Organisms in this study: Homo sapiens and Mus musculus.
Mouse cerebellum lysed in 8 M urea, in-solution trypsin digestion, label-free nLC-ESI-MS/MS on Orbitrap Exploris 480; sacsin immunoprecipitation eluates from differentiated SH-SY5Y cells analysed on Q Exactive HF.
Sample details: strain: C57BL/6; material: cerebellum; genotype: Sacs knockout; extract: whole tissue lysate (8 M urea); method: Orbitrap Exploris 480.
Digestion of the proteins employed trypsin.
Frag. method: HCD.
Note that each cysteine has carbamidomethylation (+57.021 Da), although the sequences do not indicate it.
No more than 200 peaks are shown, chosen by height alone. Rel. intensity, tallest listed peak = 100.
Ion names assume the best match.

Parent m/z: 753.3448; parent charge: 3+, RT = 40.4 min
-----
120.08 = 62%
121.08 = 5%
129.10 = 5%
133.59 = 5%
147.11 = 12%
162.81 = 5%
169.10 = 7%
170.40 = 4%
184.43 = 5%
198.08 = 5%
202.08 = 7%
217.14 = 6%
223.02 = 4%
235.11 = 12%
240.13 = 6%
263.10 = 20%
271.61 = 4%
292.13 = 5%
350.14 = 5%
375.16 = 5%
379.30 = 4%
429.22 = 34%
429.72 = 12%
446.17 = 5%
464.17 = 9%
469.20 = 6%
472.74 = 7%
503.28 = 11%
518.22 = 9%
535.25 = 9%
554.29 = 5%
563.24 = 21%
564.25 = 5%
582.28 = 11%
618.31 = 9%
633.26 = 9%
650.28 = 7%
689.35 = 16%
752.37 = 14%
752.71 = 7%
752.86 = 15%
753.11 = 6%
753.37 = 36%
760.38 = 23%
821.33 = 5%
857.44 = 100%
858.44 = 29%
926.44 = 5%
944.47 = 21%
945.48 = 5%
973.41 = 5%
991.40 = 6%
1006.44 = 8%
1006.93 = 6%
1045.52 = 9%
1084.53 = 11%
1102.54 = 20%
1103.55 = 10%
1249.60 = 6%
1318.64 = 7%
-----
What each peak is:
- imm. F, 120.08
- imm. F M+1, 121.08
- y1-H2O, 129.10
- y1, 147.11
- PA internal, 169.10
- SN internal, 202.08
- a2, 235.11
- PAA internal, 240.13
- b2, 263.10
- SFG internal, 292.13
- b3, 350.14
- y8^2+, 429.22
- y8^2+ M+1, 429.72
- b4-H2O, 446.17
- b4, 464.17
- PAADN internal, 469.20
- y9^2+, 472.74
- y4, 503.28
- a5, 535.25
- b5, 563.24
- b5 M+1, 564.25
- y5, 618.31
- b6-NH3, 633.26
- b6, 650.28
- y6, 689.35
- y7, 760.38
- y8, 857.44
- y8 M+1, 858.44
- y9, 944.47
- y9 M+1, 945.48
- b10-H2O, 991.40
- y10, 1045.52
- y11-H2O, 1084.53
- y11, 1102.54
- y11 M+1, 1103.55
- y12, 1249.60
- y13-H2O, 1318.64
First choice: FDSNVSGQSSFGTSPAADNIEK
Confidence in the match: near certain, 99%
Mods: none
Monoisotopic mass: 2257.0135 Da
Mass error: -0.4 ppm
Share of listed intensity explained: 75%
Bonds covered: 15 of 21
Taxon: Mus musculus
Observed mass: 2257.013 Da
Order not shown by the fragments: F1-D2, G7-S10, N19-E21